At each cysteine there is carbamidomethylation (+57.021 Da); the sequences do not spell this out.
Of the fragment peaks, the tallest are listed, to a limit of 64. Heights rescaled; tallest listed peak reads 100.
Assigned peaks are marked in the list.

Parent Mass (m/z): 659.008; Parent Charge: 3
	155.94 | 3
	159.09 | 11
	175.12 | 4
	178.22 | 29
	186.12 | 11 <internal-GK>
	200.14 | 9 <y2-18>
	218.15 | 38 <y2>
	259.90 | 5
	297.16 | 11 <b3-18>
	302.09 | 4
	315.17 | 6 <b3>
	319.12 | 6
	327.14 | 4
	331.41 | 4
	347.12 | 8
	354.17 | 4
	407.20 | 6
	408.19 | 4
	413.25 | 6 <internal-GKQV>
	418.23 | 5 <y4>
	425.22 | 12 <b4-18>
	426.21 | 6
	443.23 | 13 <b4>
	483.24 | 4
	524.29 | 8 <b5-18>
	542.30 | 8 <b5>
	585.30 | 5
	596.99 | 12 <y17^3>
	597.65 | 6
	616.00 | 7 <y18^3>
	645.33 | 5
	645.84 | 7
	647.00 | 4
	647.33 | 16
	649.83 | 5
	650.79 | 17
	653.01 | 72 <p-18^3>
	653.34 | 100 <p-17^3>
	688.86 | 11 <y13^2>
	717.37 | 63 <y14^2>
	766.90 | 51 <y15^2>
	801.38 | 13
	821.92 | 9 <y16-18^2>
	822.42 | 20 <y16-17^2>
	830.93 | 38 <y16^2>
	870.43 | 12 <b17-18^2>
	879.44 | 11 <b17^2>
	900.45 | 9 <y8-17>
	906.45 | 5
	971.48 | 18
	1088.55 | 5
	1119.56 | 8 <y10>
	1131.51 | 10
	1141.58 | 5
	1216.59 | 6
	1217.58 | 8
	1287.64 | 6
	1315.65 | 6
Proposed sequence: EGKQVGSGITTDRVEAEAK, probability 0.90
Mods: none
Elemental formula: C81H139N25O32
Monoisotopic mass: 1974.0018 Da
Share of listed intensity explained: 69%
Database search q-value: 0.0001
Observed mass: 1974.002 Da

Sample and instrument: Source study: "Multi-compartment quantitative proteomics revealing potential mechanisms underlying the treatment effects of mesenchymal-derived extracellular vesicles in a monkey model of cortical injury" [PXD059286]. Source species: Macaca mulatta. Recorded for this sample: material: depleted plasma; health: cortical injury of primary motor cortex; time: 14 days after injury (before second infusion). Digest: trypsin. Acquired on Orbitrap Fusion Lumos with HCD.